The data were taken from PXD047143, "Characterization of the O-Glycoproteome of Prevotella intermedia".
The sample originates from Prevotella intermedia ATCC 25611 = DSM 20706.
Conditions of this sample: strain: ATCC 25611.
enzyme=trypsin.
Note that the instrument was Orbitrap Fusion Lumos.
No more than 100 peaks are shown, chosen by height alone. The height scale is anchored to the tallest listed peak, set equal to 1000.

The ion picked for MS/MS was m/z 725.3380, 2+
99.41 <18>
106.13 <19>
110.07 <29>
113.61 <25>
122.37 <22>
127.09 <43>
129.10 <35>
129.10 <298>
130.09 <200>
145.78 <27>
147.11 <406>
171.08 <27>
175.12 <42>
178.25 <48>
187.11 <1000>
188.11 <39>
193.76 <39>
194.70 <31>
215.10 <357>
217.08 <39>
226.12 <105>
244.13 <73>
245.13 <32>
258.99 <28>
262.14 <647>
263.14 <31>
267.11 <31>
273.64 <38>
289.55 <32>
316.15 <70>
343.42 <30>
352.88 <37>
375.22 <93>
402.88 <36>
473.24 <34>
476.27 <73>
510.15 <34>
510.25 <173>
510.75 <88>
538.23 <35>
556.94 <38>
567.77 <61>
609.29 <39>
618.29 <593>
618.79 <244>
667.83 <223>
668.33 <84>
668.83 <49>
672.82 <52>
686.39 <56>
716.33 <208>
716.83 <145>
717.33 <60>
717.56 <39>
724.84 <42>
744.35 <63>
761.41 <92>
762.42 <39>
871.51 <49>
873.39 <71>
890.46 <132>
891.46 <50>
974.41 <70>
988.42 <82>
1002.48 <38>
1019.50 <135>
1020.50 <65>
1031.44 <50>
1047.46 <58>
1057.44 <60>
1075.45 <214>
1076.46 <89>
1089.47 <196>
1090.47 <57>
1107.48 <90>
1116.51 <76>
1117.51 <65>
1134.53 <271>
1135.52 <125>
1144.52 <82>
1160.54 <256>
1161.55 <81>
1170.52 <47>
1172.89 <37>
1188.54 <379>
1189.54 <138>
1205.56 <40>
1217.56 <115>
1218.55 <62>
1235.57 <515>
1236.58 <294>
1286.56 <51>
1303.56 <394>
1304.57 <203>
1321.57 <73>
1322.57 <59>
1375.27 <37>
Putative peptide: DVTDEERETIDK (confidence 99%)
Theoretical neutral mass: 1448.6631 Da
Error: -1.1 ppm
Cleavages seen: 10 of 11
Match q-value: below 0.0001
Measured neutral mass: 1448.661 Da
Order taken from the database: R7-E8
Peak labels:
129.10: y1-H2O+
130.09: y1-NH3+
147.11: y1+
187.11: a2+
188.11: a2+ M+1
215.10: b2+
217.08: internal-TD
244.13: y2-H2O+
262.14: y2+
263.14: y2+ M+1
316.15: b3+
375.22: y3+
476.27: y4+
510.25: y8++
510.75: y8++ M+1
538.23: b9++
567.77: y9++
609.29: y10-H2O++
618.29: y10++
618.79: y10++ M+1
667.83: y11++
668.33: y11++ M+1
668.83: y11++ M+2
716.33: precursor-H2O++
716.83: precursor-H2O++ M+1
761.41: y6+
762.42: y6+ M+1
890.46: y7+
891.46: y7+ M+1
1019.50: y8+
1020.50: y8+ M+1
1047.46: a9+
1057.44: b9-H2O+
1075.45: b9+
1076.46: b9+ M+1
1116.51: y9-H2O+
1117.51: y9-H2O+ M+1
1134.53: y9+
1135.52: y9+ M+1
1160.54: a10+
1161.55: a10+ M+1
1170.52: b10-H2O+
1188.54: b10+
1189.54: b10+ M+1
1217.56: y10-H2O+
1235.57: y10+
1236.58: y10+ M+1
1303.56: b11+
1304.57: b11+ M+1